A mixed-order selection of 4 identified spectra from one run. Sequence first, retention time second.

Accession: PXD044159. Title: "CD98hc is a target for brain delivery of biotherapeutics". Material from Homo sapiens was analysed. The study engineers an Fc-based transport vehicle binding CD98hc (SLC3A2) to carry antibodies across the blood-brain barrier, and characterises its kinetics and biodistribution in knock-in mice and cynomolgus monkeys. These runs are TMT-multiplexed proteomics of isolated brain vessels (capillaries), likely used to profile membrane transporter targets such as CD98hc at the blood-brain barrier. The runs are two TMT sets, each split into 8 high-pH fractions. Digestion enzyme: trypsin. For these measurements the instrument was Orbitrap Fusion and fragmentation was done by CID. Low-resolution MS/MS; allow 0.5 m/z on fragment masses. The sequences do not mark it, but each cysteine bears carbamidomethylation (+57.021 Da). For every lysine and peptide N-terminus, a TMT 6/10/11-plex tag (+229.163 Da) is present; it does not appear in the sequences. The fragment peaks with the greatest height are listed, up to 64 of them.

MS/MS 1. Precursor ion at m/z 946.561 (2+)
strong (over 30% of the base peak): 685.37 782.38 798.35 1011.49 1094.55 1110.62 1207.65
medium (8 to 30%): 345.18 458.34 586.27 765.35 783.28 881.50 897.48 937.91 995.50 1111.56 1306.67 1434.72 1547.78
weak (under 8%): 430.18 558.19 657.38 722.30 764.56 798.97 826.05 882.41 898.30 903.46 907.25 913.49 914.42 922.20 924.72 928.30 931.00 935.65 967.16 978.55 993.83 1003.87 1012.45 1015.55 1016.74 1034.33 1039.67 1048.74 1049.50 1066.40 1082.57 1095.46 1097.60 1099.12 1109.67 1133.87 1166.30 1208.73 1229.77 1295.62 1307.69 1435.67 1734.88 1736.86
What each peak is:
m/z 782.38: y7
m/z 881.50: y8 +V
m/z 995.50: y9 +N
m/z 1094.55: y10 +V
m/z 1207.65: y11 +I
m/z 1306.67: y12 +V
m/z 1434.72: y13 +Q
m/z 1547.78: y14 +I
m/z 345.18: b1 +D
m/z 458.34: b2 +I
m/z 586.27: b3 +Q
m/z 798.35: b5 +VI
m/z 897.48: b6 +V
m/z 1011.49: b7 +N
m/z 1110.62: b8 +V
m/z 978.55: y9-NH3
m/z 430.18: a2
m/z 558.19: a3
m/z 657.38: a4
m/z 1082.57: a8
m/z 685.37: y6 or b4
m/z 765.35: y7-NH3 or y14-H2O^2
m/z 783.28: y7 13C
m/z 882.41: y8 13C
m/z 898.30: b6 13C
m/z 1012.45: b7 13C
m/z 1095.46: y10 13C
m/z 1111.56: b8 13C
m/z 1208.73: y11 13C
m/z 1307.69: y12 13C
m/z 1435.67: y13 13C
Likeliest peptide: DIQVIVNVPPTIQAR (99%)
tR = 130.4 min

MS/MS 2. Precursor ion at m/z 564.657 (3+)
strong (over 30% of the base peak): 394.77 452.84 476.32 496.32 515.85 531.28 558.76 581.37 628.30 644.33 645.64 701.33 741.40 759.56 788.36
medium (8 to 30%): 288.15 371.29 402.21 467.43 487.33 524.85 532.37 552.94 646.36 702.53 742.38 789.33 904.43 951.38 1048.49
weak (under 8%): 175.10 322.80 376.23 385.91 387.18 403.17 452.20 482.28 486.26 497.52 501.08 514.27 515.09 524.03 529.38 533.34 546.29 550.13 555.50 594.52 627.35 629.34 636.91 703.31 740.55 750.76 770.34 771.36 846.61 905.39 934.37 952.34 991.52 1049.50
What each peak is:
m/z 175.10: y1 +R
m/z 288.15: y2 +I
m/z 402.21: y3 +N
m/z 531.28: y4 +E
m/z 644.33: y5 +L
m/z 322.80: y5^2
m/z 701.33: y6 +G
m/z 788.36: y7 +S
m/z 394.77: y7^2
m/z 951.38: y8 +Y
m/z 476.32: y8^2
m/z 529.38: b3 +LAD
m/z 628.30: b4 +V
m/z 741.40: b5 +L
m/z 371.29: b5^2
m/z 904.43: b6 +Y
m/z 452.84: b6^2
m/z 991.52: b7 +S
m/z 496.32: b7^2
m/z 1048.49: b8 +G
m/z 524.85: b8^2
m/z 581.37: b9^2 +L
m/z 645.64: b10^2 +E
m/z 759.56: b12^2 +NI
m/z 514.27: y4-NH3
m/z 627.35: y5-NH3
m/z 770.34: y7-H2O
m/z 934.37: y8-NH3
m/z 487.33: b7-H2O^2
m/z 515.85: b8-H2O^2
m/z 636.91: b10-H2O^2
m/z 558.76: p-H2O^3
m/z 403.17: y3 13C
m/z 532.37: y4 13C
m/z 629.34: b4 13C
m/z 702.53: y6 13C
m/z 742.38: b5 13C
m/z 789.33: y7 13C
m/z 905.39: b6 13C
m/z 952.34: y8 13C
m/z 1049.50: b8 13C
Likeliest peptide: LADVLYSGLENIR (99%)
tR = 168.5 min

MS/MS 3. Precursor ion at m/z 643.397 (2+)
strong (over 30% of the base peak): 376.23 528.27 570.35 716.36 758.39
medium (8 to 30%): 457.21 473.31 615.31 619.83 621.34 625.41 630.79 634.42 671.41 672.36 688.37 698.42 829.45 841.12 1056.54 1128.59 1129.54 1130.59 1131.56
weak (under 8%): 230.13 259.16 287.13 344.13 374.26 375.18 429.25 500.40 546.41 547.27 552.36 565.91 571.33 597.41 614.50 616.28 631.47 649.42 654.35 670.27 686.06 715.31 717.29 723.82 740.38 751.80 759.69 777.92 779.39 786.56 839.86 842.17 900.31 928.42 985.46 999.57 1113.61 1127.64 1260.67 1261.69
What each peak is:
m/z 376.23: y1 +K
m/z 473.31: y2 +P
m/z 570.35: y3 +P
m/z 671.41: y4 +T
m/z 758.39: y5 +S
m/z 829.45: y6 +A
m/z 999.57: y8 +GL
m/z 287.13: b1 +G
m/z 344.13: b2 +G
m/z 457.21: b3 +L
m/z 528.27: b4 +A
m/z 615.31: b5 +S
m/z 716.36: b6 +T
m/z 552.36: y3-H2O
m/z 654.35: y4-NH3
m/z 740.38: y5-H2O
m/z 597.41: b5-H2O
m/z 698.42: b6-H2O
m/z 259.16: a1
m/z 429.25: a3
m/z 688.37: a6
m/z 634.42: p-H2O^2
m/z 571.33: y3 13C
m/z 616.28: b5 13C
m/z 672.36: y4 13C
m/z 717.29: b6 13C
Likeliest peptide: GGLASTPPK (99%)
tR = 34.8 min

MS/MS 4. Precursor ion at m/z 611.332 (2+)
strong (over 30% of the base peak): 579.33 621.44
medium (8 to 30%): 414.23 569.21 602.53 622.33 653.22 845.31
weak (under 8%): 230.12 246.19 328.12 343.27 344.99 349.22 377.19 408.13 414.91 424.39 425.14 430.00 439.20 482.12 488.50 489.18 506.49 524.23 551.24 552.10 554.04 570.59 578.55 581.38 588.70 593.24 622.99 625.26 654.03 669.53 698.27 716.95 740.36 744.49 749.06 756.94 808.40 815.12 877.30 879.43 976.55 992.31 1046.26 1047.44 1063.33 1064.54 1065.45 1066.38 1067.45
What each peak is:
m/z 569.21: y5
m/z 698.27: y6 +E
m/z 845.31: y7 +F
m/z 377.19: b1 +F
m/z 524.23: b2 +F
m/z 653.22: b3 +E
m/z 740.36: b4 +S
m/z 877.30: b5 +H
m/z 976.55: b6 +V
m/z 1047.44: b7 +A
m/z 414.23: y7-H2O^2
m/z 602.53: p-H2O^2
m/z 654.03: b3 13C
Likeliest peptide: FFESHVAR (99%)
tR = 28.4 min